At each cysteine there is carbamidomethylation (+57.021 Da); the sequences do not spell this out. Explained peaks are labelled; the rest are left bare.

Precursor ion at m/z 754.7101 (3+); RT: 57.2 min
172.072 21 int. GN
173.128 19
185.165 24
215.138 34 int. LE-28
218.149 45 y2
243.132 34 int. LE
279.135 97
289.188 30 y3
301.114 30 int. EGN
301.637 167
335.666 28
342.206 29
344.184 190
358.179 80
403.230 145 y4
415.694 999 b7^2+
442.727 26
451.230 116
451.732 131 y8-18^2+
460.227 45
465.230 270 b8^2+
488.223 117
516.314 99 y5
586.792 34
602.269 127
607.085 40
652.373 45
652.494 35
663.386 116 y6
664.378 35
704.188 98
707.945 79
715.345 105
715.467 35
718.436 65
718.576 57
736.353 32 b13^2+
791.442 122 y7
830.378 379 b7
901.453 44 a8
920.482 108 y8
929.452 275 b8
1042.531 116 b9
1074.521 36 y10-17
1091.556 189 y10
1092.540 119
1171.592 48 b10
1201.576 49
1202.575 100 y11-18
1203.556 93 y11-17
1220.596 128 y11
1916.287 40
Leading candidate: LGEHNIKVLEGNEQFINAAK, carrying a calcium ion in place of two protons (+37.947 Da) at an undetermined site - probable
Organism: Homo sapiens

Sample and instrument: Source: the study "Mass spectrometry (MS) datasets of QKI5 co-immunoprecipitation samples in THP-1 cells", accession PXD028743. The sample derives from Homo sapiens. Nuclei isolated by subcellular fractionation, lysed in RIPA buffer, immunoprecipitated with anti-QKI5 or IgG plus protein A beads; eluates run on SDS-PAGE, bands excised, in-gel trypsin digestion, desalting; LC-MS/MS on Q Exactive. Recorded for this sample: strain: THP-1; material: nuclear lysate; treatment: IgG control immunoprecipitation. The proteins underwent trypsin digestion. Acquired on Q Exactive with HCD.